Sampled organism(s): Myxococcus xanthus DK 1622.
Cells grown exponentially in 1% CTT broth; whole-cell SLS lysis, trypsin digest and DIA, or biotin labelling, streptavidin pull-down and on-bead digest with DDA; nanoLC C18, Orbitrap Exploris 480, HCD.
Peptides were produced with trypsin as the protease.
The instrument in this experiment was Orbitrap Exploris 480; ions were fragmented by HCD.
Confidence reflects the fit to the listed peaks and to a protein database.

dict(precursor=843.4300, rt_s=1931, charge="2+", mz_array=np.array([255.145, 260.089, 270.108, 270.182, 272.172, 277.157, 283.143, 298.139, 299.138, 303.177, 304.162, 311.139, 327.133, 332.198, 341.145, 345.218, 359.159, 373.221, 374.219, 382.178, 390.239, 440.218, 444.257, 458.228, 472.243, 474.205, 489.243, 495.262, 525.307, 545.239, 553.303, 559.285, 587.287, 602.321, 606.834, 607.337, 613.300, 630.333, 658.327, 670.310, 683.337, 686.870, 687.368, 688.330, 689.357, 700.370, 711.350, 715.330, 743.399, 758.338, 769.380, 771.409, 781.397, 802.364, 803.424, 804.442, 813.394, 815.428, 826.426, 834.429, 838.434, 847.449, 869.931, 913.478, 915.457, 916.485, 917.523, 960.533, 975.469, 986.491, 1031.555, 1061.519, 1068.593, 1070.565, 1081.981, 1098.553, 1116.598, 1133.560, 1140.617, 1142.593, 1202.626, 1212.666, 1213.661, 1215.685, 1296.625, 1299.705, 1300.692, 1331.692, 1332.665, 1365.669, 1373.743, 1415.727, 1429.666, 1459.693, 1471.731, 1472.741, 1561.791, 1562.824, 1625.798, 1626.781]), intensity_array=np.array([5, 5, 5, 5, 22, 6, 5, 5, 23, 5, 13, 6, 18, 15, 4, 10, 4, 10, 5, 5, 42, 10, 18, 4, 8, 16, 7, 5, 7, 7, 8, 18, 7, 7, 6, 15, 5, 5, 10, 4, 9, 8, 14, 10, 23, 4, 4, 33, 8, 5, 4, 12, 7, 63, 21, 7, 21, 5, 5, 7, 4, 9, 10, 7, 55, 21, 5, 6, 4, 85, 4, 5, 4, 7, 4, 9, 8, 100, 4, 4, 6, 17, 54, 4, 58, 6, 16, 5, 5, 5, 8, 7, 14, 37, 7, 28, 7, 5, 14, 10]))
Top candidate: LLYYFAINEDATPR
P(correct): 0.99
Modified residues: none
Precursor error: -0.4 ppm
Cleavages seen: 11 of 13
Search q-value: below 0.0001
Protein match: Non-haem dioxygenase N-terminal domain-containing protein (MXAN_7307, Q1CW03)
Position in protein: 291-304
Taxon: Myxococcus xanthus
Observed mass: 1684.845 Da
Order not fixed by the main ion series: P13-R14
Marked peaks: 255.145 -> y2-NH3, 272.172 -> y2, 277.157 -> internal LY, 283.143 -> internal YF-CO, 299.138 -> internal YY-CO, 311.139 -> internal YF, 327.133 -> internal YY, 332.198 -> internal FAI, 373.221 -> y3, 382.178 -> internal YFA, 390.239 -> b3, 440.218 -> internal LYY, 444.257 -> y4, 458.228 -> y8++, 474.205 -> internal YYF, 495.262 -> internal YFAI, 525.307 -> a4, 545.239 -> internal YYFA, 553.303 -> b4, 559.285 -> y5, 587.287 -> internal LYYF, 670.310 -> y6-H2O, 688.330 -> y6, 700.370 -> b5, 771.409 -> b6, 802.364 -> y7, 834.429 -> parent-H2O++, 915.457 -> y8, 986.491 -> y9, 1133.560 -> y10, 1296.625 -> y11, 1459.693 -> y12
Another precursor seems to contribute: LVGDSPEALLSLDAAGR [z=2] - 270.182 -> b3, 303.177 -> y3, 472.243 -> b5, 489.243 -> y5, 689.357 -> y7, 1212.666 -> y12, 1471.731 -> y15